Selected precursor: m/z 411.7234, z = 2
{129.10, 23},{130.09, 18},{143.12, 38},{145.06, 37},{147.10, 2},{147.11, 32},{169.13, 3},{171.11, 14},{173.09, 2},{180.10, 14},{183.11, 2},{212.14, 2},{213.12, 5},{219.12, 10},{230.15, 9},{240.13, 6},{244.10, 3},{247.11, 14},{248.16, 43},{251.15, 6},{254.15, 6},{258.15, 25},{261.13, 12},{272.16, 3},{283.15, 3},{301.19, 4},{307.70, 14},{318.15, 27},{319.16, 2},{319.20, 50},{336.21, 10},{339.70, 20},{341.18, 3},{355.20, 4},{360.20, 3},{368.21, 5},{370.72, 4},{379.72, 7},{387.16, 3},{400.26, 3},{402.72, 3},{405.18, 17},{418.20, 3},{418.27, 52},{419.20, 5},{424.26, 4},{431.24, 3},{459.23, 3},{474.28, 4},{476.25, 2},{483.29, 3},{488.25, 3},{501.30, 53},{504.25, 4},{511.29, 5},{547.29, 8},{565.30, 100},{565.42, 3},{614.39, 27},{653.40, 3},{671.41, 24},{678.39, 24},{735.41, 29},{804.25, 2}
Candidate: SGLM(+15.99)VATK 99%
Molecular formula: C34H63N9O12S
Monoisotopic mass: 821.4317 Da
Mass error: +0.7 ppm
Explained intensity: 91%
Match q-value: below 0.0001
From protein: Fibronectin (FN1, P02751)
Neutral mass: 821.432 Da
Peaks accounted for:
147.11 y(1)
248.16 y(2)
319.20 y(3)
418.27 y(4)
565.30 y(5)
283.15 y(5)^2+
678.39 y(6)
339.70 y(6)^2+
735.41 y(7)
368.21 y(7)^2+
145.06 b(2)
258.15 b(3)
405.18 b(4)
504.25 b(5)
129.10 y(1)-H2O
130.09 y(1)-NH3
301.19 y(3)-H2O
400.26 y(4)-H2O
501.30 y(5)-CH4SO
547.29 y(5)-H2O
251.15 y(5)-CH4SO^2+
614.39 y(6)-CH4SO
307.70 y(6)-CH4SO^2+
671.41 y(7)-CH4SO
336.21 y(7)-CH4SO^2+
240.13 b(3)-H2O
341.18 b(4)-CH4SO
511.29 b(6)-CH4SO
230.15 a(3)
379.72 p-CH4SO^2+
402.72 p-H2O^2+
143.12 int GL-CO
171.11 int GL
173.09 int AT
219.12 int M(+15.99)V-CO
247.11 int M(+15.99)V
254.15 int VAT-H2O
261.13 int LM(+15.99)
272.16 int VAT
318.15 int GLM(+15.99)
360.20 int LM(+15.99)V
419.20 int M(+15.99)VAT

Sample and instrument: Origin (species): Homo sapiens. Sample conditions: material: L-PRF conditioned medium; extract: conditioned medium, 3 kDa ultrafiltration. Proteins were subjected to digestion with trypsin. Acquisition: HCD on LTQ Orbitrap Elite.